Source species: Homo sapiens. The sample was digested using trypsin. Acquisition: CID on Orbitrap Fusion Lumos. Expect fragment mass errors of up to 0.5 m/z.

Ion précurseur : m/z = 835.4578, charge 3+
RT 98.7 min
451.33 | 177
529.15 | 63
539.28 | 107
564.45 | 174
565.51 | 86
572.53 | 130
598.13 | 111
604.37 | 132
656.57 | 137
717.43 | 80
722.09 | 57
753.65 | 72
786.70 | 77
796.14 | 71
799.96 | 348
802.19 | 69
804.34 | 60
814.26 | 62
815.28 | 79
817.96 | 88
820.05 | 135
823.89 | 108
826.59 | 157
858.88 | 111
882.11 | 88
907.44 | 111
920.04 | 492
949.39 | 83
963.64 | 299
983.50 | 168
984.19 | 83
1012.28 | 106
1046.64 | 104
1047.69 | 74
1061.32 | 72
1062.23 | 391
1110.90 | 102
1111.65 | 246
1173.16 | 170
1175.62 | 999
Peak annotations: 539.28 y5; 572.53 b8 2+; 604.37 b3; 656.57 b10-H2O 2+; 717.43 b4; 722.09 b11 2+; 858.88 b13 2+; 949.39 y8; 983.50 b15 2+; 1012.28 b16 2+; 1175.62 y10
First choice: [TMTpro]-ALDINPQSSVLLC[Carbamidomethyl]HIGVVQH
Match probability: 0.90
Elemental formula: C104[13C]7H183N29[15N]2O32S
Calculated mass: 2503.3542 Da
Precursor error: -1.0 ppm
Share of listed intensity explained: 34%
Bond coverage: 9 of 19
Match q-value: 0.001
Protein's organism: Homo sapiens
Neutral mass: 2503.352 Da
Peptide ends: one end was not made by the enzyme